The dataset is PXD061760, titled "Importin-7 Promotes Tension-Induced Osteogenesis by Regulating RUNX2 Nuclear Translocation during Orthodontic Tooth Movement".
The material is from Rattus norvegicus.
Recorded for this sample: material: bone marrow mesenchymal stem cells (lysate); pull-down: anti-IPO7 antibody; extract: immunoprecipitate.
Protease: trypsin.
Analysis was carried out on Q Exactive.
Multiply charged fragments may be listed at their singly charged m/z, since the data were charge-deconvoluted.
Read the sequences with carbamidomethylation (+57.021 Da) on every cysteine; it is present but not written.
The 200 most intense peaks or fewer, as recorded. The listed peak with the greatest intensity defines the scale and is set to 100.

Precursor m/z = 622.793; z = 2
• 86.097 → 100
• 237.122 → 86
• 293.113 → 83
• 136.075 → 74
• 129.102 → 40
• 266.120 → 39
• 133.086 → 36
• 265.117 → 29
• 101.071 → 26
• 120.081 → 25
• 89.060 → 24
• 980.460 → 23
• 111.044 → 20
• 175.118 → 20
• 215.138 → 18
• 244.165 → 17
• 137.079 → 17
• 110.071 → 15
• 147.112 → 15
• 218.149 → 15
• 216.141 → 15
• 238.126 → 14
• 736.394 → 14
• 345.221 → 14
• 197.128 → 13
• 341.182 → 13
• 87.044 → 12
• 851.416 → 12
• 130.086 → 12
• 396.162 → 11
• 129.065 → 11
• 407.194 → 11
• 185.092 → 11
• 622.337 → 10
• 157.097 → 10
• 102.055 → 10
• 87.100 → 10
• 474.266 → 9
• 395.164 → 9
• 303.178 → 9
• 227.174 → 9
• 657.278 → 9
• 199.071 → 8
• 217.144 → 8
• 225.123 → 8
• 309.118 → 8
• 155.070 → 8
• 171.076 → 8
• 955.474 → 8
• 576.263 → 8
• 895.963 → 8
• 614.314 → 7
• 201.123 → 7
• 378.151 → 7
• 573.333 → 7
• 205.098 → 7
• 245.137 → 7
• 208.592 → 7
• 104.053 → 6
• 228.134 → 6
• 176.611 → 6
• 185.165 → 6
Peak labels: 175.118 y1 +R, 345.221 y3 +GL, 474.266 y4 +E, 573.333 y5 +V, 736.394 y6 +Y, 851.416 y7 +D, 980.460 y8 +E, 265.117 b2 +TY, 237.122 a2, 86.097 Imm-L/I, 102.055 Imm-E, 136.075 Imm-Y, 87.100 Imm-L/I isotope, 137.079 Imm-Y isotope, 238.126 a2 isotope
Putative IDs:
* TYEDYVEGLR (high, 99%)
PTMs: none; Molecular formula: C55H81N13O20; Monoisotopic mass: 1243.5721 Da; Share of listed intensity explained: 39%; Measured neutral mass: 1243.571 Da